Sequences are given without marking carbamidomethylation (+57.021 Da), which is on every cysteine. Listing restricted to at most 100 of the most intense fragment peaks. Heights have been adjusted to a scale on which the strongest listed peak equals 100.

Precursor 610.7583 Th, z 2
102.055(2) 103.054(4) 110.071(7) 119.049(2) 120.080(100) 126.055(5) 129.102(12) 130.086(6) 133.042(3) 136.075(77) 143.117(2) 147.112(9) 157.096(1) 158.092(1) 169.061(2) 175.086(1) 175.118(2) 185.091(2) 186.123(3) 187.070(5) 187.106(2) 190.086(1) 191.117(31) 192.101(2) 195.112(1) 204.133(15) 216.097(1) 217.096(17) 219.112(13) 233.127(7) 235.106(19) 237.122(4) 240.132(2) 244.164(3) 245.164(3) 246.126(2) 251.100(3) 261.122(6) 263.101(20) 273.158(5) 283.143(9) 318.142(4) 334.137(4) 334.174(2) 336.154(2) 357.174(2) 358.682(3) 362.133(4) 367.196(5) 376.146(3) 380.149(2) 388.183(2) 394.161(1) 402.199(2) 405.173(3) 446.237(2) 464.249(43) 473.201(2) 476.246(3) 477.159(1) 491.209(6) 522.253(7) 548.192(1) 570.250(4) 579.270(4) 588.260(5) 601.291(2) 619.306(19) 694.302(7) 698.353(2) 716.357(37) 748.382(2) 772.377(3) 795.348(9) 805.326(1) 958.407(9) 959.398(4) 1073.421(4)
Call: FDYTDDPYGK
Match confidence: near certain
Modifications: none; Formula: C56H73N11O20; Monoisotopic mass: 1219.5033 Da; Error: -1.1 ppm; Share of listed intensity explained: 57%; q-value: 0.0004; Observed mass: 1219.502 Da; Residues the ladder does not order: F1-D2
Interpreted peaks:
* 120.080 = imm F
* 136.075 = imm Y
* 464.249 = y4
* 263.101 = b2
* 235.106 = a2
* 204.133 = y2
* 129.102 = y1-H2O
* 795.348 = y7
* 958.407 = y8
* 147.112 = y1
* 694.302 = y6
* 233.127 = int. PY-CO
* 130.086 = y1-NH3
* 261.122 = int. PY
* 367.196 = y3
* 579.270 = y5
* 318.142 = int. PYG
* 376.146 = int. DPY
* 186.123 = y2-H2O
* 187.106 = y2-NH3
* 446.237 = y4-H2O

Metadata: Protease used: trypsin. The peptides were measured on Q Exactive. Fragment m/z values are singly charged equivalents where a charge could be assigned, and as recorded otherwise.